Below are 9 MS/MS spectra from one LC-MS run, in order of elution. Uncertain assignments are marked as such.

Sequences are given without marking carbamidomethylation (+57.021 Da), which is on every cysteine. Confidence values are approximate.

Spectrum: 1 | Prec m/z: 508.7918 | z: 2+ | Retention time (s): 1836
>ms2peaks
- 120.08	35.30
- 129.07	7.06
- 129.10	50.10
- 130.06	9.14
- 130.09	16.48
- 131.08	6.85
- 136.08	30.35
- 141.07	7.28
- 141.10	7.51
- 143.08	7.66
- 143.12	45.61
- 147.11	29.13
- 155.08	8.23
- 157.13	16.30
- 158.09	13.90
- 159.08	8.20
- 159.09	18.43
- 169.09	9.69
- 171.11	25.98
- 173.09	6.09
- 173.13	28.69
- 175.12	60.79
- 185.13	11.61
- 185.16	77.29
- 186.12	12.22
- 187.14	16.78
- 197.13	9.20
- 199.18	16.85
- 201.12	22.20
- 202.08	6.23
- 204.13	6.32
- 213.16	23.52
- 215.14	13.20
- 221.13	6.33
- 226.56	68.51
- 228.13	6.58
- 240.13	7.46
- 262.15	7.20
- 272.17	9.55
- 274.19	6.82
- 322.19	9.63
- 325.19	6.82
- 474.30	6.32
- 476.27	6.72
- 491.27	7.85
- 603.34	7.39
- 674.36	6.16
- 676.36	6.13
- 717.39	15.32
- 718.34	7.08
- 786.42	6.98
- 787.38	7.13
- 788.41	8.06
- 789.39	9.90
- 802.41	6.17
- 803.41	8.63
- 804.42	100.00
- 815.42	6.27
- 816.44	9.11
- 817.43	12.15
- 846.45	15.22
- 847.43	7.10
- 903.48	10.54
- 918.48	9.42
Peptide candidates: no confident match
Precursor neutral mass: 1015.569 Da

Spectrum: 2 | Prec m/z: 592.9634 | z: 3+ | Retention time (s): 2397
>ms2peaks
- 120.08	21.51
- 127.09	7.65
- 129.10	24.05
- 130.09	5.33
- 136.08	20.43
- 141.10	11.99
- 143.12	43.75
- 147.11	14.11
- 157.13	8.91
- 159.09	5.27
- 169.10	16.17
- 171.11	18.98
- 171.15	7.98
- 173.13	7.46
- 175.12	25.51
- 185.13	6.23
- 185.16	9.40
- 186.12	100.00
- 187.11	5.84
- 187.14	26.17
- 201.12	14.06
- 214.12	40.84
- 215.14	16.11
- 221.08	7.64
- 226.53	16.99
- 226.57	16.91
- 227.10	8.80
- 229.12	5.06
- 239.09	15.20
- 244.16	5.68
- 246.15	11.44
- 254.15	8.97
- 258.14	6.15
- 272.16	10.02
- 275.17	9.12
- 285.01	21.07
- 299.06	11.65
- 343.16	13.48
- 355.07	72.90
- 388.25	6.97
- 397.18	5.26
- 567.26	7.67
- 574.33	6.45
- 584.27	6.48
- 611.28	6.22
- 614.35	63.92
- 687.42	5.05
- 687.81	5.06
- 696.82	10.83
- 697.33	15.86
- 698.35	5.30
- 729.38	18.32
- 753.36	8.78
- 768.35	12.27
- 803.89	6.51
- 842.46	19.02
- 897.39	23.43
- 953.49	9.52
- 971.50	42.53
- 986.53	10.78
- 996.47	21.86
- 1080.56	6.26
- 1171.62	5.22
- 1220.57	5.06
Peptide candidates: {"GITISTAHVEYETD(me)AR": "50%", "GITISTAHVEYE(me)TDAR": "35%"}
The peaks do not settle the modification site.
Precursor neutral mass: 1775.868 Da
Ion assignments for the first candidate:
mz,ion
136.08,imm Y
143.12,a(2)+
171.11,b(2)+
175.12,y(1)+
244.16,a(3)+
246.15,y(2)+
254.15,b(3)-H2O+
272.16,b(3)+
397.18,internal-STAH
567.26,y(9)++
687.81,y(12)-H2O++
696.82,y(12)++
697.33,y(12)++ isotope
753.36,y(13)++
768.35,y(6)+
803.89,y(14)++
897.39,y(7)+
996.47,y(8)+

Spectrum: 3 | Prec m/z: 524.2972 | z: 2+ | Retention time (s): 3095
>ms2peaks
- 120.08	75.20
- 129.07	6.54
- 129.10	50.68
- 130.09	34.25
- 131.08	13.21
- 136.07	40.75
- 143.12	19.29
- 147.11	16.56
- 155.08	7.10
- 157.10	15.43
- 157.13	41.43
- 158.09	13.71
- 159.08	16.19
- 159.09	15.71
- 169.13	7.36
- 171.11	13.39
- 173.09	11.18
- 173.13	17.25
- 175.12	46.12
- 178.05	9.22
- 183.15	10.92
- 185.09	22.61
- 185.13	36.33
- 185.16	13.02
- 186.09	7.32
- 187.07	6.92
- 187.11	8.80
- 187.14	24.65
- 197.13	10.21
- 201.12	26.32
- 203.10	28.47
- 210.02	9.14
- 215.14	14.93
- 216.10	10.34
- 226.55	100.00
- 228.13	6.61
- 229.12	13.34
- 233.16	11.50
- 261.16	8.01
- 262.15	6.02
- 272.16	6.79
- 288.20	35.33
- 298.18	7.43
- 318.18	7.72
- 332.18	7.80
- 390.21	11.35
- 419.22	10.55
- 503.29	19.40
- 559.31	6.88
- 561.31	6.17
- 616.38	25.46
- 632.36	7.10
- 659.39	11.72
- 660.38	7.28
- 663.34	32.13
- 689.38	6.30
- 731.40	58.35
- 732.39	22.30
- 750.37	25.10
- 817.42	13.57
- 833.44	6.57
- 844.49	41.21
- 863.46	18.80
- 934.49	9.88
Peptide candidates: {"TTIDLLQSR isolated at M+1": "99%"}
Backbone bonds with an ion: 7 of 8; Precursor neutral mass: 1046.580 Da (M+1 peak); Stretches of unproven order: none
Ion assignments:
mz,ion
158.09,y(1)-NH3+
175.12,y(1)+
185.09,b(2)-H2O+
203.10,b(2)+
262.15,y(2)+
298.18,b(3)-H2O+
390.21,y(3)+
503.29,y(4)+
616.38,y(5)+
731.40,y(6)+
844.49,y(7)+

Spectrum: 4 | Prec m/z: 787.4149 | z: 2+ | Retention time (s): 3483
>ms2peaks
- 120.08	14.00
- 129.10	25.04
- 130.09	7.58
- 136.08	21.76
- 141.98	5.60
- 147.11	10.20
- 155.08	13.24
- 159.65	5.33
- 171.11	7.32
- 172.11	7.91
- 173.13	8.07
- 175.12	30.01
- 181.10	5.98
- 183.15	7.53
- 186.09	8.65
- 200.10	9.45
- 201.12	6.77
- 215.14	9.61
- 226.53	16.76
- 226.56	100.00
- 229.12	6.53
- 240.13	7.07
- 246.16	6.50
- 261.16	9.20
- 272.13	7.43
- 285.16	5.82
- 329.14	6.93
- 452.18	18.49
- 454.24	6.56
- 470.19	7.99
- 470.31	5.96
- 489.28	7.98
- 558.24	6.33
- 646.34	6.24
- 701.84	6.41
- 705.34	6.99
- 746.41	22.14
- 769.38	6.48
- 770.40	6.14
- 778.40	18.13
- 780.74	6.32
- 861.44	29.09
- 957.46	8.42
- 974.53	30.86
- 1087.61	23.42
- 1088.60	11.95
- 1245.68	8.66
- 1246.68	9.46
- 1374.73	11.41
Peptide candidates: unidentified
Precursor neutral mass: 1572.815 Da

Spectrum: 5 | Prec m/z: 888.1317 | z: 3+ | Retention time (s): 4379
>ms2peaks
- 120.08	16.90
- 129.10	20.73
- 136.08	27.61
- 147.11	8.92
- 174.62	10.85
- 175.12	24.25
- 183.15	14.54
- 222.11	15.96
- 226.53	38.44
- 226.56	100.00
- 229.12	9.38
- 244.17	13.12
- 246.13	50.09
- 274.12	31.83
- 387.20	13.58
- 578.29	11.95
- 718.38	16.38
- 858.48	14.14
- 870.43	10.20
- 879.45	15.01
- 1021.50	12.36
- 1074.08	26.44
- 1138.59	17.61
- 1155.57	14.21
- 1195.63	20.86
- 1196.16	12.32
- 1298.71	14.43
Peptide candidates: {"CLLEGGQQDLIHGGGIGVGSGVGGGVIR": "90%"}
Backbone bonds with an ion: 7 of 27; Precursor neutral mass: 2661.373 Da; Stretches of unproven order: C1-L2, G5-I11, G13-V18, G19-I27
Ion assignments:
mz,ion
175.12,y(1)+
246.13,a(2)+
274.12,b(2)+
387.20,b(3)+
718.38,y(17)++
858.48,y(10)+
1074.08,y(24)++
1138.59,y(25)++
1298.71,y(16)+

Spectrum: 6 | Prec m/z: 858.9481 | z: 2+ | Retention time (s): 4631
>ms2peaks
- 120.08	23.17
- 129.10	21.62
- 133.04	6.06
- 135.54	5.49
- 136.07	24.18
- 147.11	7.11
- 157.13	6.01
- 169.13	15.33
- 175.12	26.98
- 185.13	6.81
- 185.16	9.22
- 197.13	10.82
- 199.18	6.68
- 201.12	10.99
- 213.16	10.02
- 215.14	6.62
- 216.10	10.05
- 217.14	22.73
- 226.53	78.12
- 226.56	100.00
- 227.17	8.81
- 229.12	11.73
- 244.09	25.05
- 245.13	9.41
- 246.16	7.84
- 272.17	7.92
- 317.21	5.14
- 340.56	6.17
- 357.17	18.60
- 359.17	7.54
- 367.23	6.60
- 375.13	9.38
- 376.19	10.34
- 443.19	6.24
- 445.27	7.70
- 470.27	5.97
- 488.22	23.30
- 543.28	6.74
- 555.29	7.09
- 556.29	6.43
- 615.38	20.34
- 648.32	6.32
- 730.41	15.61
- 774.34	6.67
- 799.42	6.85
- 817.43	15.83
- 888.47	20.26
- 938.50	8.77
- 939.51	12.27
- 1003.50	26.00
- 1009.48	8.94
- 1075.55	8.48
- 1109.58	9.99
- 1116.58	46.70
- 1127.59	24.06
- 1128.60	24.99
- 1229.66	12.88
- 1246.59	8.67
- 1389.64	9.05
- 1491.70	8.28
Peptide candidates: {"LMNELLDASN(deam)GLGAAVK": "98%"}
Backbone bonds with an ion: 11 of 16; Precursor neutral mass: 1715.882 Da; Stretches of unproven order: L1-M2, G11-L12, G13-V16
Ion assignments:
mz,ion
129.10,y(1)-H2O+
147.11,y(1)+
217.14,a(2)+
245.13,b(2)+
357.17,internal-NEL
359.17,b(3)+
375.13,internal-MNE
445.27,y(5)+
488.22,b(4)+
615.38,y(7)+
730.41,y(8)+
799.42,y(9)-H2O+
817.43,y(9)+
888.47,y(10)+
1003.50,y(11)+
1116.58,y(12)+
1229.66,y(13)+

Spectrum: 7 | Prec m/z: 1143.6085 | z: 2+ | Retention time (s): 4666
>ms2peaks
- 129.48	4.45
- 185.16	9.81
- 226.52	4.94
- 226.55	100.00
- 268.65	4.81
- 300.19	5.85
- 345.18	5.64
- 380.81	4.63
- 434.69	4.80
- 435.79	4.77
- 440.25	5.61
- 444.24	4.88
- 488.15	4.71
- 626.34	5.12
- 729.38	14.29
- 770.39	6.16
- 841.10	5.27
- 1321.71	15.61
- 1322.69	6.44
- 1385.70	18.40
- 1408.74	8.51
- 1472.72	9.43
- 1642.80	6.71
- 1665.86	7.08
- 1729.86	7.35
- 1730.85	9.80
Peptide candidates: {"IVSTGVSGLSPEIM(ox)GLGPVEATR": "60%"}
Precursor neutral mass: 2285.202 Da
Ion assignments:
mz,ion
185.16,a(2)+
300.19,b(3)+
345.18,internal-VSTG
440.25,b(5)-H2O+
626.34,b(7)-H2O+
729.38,y(7)+
1385.70,y(13)+
1472.72,y(14)+
1665.86,y(17)-CH4SO+
1729.86,y(17)+
1730.85,y(17)+ isotope

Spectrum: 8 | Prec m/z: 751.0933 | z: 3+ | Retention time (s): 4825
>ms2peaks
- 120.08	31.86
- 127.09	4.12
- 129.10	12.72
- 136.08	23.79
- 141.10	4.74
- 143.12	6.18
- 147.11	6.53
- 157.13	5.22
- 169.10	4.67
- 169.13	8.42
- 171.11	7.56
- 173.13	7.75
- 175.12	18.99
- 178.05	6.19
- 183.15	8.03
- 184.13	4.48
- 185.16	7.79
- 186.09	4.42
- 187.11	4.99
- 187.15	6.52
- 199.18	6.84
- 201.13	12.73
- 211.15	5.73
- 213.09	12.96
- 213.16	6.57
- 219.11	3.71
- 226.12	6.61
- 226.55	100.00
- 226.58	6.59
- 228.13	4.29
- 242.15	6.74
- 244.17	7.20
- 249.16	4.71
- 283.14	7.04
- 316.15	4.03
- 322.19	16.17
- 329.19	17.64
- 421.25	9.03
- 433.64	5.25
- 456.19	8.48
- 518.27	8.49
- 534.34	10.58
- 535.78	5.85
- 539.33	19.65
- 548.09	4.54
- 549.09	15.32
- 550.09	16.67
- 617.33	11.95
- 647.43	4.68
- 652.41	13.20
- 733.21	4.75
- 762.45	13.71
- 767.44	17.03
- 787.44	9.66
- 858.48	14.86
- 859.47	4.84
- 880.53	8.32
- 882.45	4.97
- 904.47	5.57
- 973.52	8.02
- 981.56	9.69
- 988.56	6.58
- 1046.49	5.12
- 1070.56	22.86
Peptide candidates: {"IAHVILDPAGPGQKVDLPVPGR isolated at M+2": "35%", "IAHVILDPAGPGQ(deam)KVDLPVPGR isolated at M+1": "30%"}
A deamidated peptide is hard to tell from a heavier isotope of the unmodified one.
Precursor neutral mass: 2250.258 Da (M+2 peak)
Ion assignments for the first candidate:
mz,ion
157.13,a(2)+
175.12,y(1)+
322.19,b(3)+
329.19,y(3)+
421.25,b(4)+
534.34,b(5)+
647.43,b(6)+
762.45,b(7)+
858.48,y(17)++

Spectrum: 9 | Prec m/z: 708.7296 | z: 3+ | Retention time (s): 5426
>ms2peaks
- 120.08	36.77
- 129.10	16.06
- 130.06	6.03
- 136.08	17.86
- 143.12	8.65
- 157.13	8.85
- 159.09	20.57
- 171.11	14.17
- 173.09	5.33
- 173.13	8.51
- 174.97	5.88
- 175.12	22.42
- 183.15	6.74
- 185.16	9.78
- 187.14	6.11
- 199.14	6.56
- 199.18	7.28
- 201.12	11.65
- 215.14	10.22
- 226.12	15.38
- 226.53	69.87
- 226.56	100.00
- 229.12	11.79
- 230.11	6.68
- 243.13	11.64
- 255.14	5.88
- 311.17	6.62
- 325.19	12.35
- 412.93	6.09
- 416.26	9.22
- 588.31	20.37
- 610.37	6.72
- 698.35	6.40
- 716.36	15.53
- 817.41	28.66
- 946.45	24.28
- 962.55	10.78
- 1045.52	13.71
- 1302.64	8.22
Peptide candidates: not identified
Precursor neutral mass: 2123.167 Da

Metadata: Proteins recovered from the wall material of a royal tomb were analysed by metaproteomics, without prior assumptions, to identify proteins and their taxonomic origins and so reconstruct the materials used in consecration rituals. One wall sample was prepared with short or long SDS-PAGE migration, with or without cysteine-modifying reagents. Sample details: material: tomb wall material. The digestion used trypsin. Source instrument: Orbitrap Exploris 480.